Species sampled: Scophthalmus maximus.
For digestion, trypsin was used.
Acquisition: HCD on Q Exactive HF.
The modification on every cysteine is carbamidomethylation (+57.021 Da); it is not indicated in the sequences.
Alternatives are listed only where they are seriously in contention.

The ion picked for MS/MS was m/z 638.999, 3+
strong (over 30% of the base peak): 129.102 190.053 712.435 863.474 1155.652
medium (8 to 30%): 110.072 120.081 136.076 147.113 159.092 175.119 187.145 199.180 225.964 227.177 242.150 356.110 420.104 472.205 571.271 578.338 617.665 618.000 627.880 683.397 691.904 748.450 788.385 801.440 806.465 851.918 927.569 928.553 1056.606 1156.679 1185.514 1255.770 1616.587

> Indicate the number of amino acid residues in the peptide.
It contains 16 residues.

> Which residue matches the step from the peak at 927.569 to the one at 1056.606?
A gap of 129.037 fits glutamate (E), residue mass 129.043.

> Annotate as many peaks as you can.
175.12 y1; 712.44 y6; 927.57 y8; 1056.61 y9; 578.34 y10²⁺; 627.88 y11²⁺; 691.90 y12²⁺; 748.45 y13²⁺; 863.47 y15²⁺; 190.05 b1; 420.10 b3; 683.40 y12-NH3²⁺; 356.11 b3-CH4SO; 617.67 precursor-CH4SO³⁺; 199.18 int. LL-CO; 227.18 int. LL; 242.15 int. IQ; 472.21 int. DDIQ; 618.00 precursor-CH4SO³⁺ isotope

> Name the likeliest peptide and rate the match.
[+42.0106]-M[+15.9949]DDIQVVESKPLLVDR
Confidence: 99%

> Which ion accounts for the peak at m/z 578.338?
The identity of the m/z 578.338 peak is y10²⁺: the last 10 residues (VESKPLLVDR), charge 2+.